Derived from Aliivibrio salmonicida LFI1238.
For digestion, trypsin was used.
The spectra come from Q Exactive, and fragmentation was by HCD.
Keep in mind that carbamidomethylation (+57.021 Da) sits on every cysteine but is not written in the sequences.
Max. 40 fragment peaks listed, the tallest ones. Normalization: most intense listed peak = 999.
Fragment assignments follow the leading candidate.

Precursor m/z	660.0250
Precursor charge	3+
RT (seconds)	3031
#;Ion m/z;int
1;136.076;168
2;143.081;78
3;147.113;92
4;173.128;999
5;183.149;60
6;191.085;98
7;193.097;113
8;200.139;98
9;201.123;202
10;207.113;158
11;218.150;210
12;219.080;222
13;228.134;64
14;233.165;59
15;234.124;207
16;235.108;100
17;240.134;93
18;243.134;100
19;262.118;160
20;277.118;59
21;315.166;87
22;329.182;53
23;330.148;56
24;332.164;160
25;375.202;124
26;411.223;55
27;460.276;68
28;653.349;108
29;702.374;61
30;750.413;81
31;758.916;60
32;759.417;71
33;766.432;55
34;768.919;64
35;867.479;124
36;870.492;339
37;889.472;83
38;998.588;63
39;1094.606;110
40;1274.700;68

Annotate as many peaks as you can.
[(173.13, "a2"), (870.49, "y8"), (218.15, "y2"), (234.12, "internal-NF-28"), (201.12, "b2"), (262.12, "internal-NF"), (375.20, "internal-LNF"), (653.35, "internal-PIAELE"), (243.13, "internal-LE"), (200.14, "y2-18"), (147.11, "y1"), (315.17, "b3"), (889.47, "y15^2+"), (759.42, "y13^2+ isotope"), (460.28, "y4"), (1274.70, "y11"), (228.13, "internal-LN"), (998.59, "y9"), (702.37, "y12^2+"), (758.92, "y13^2+"), (277.12, "internal-EF"), (411.22, "internal-PIAE"), (329.18, "y3-18")]

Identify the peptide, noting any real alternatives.
SLNFLEFEKPIAELEAK
Estimated probability: 0.99

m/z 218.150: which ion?
What appears at m/z 218.150 is y2, namely the last 2 residues (AK), charge 1+.

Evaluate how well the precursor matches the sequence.
The deviation from the calculated m/z of 660.0226 is +3.7 ppm.